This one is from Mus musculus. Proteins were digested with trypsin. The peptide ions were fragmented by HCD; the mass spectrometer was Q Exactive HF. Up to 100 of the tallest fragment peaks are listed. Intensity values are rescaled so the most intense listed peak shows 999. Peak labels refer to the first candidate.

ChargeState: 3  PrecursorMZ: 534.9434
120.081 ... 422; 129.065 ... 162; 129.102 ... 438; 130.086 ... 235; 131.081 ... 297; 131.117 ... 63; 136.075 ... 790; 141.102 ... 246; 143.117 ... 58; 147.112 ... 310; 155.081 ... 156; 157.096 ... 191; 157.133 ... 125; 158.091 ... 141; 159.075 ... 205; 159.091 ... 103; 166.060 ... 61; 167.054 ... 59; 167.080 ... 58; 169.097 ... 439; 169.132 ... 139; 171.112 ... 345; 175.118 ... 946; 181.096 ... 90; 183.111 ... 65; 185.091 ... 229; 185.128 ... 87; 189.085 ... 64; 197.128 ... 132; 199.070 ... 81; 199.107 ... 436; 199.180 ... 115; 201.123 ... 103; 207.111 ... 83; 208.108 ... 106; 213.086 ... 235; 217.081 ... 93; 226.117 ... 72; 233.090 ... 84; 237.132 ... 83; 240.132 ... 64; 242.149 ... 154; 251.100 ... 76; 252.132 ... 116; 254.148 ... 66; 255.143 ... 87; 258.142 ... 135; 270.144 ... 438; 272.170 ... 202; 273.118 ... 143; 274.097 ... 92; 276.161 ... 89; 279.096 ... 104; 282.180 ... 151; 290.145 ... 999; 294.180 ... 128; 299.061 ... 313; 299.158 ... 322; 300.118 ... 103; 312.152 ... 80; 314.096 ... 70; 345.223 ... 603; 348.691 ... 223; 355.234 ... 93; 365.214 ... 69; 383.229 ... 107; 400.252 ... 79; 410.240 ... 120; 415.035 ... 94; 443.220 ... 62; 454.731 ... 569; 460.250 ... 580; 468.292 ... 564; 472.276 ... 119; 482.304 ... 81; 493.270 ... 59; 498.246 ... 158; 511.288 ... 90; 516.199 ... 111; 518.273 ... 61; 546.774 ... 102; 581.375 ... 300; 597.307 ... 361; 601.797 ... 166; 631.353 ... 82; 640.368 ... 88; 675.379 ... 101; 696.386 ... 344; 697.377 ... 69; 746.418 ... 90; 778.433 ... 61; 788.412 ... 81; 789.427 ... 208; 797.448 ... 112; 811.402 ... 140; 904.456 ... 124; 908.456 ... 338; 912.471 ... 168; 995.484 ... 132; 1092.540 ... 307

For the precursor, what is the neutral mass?
Neutral mass = 3 × (m/z − 1.00728) = 1601.808 Da.

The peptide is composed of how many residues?
The peptide is 15 residues long.

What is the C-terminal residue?
Arginine, i.e. R.

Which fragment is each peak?
ion	m/z
y1	175.118
y3	345.223
y4	460.250
y5	597.307
y5^2	299.158
y6^2	348.691
y7	811.402
y8	908.456
y8^2	454.731
y9	995.484
y9^2	498.246
y10	1092.540
y10^2	546.774
b2	199.107
b3	270.144
b4	383.229
b5	511.288
y1-NH3	158.091
y4-NH3	443.220
y11-H2O^2	601.797
b2-H2O	181.096
b3-H2O	252.132
b4-H2O	365.214
b5-H2O	493.270
a2	171.112
a3	242.149
a4	355.234
int(PAL)	282.180
int(SPD)	300.118
int(PDV)	312.152
int(PALQ)	410.240

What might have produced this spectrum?
TPALQPSPDVHN(deam)GLR
Estimated confidence: near certain, 99%
Not ruled out: none